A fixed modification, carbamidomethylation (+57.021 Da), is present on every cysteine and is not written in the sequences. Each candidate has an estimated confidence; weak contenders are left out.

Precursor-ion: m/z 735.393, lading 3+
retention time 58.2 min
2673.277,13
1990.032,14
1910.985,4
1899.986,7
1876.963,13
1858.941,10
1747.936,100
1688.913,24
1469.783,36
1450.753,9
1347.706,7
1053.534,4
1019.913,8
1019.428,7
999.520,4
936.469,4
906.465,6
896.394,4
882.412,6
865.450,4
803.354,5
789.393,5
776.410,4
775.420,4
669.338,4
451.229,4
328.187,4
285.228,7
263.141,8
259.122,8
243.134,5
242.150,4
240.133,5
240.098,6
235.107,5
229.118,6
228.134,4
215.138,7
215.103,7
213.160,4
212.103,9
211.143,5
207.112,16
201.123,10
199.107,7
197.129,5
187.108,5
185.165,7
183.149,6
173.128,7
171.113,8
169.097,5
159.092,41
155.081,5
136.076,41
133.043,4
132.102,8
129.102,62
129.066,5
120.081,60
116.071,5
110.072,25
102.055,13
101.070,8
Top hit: VDLEPTVIDEVRTGTYRQL, probability 90%
Modifications: none; Monoisotopic mass: 2203.1485 Da; Explained intensity: 30%; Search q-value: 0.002; Precursor neutral mass: 2203.157 Da
Labelled peaks: y1 = 132.102 | y11^2 = 669.338 | y12 = 1450.753 | y13^2 = 775.420 | y15 = 1747.936 | y16 = 1876.963 | b2 = 215.103 | b3 = 328.187 | y2-H2O = 242.150 | y2-NH3 = 243.134 | a2 = 187.108 | imm Q = 101.070 | imm E = 102.055 | imm Y = 136.076

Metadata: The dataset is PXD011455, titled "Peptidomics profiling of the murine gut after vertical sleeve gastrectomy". The sample was obtained from Mus musculus. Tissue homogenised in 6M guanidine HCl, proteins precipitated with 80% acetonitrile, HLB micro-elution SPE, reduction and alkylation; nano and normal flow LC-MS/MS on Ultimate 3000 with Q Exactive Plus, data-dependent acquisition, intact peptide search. Conditions of this sample: extract: 80% acetonitrile supernatant, HLB solid phase extraction, reduced and alkylated peptides. The peptides were not produced by a protease digestion step.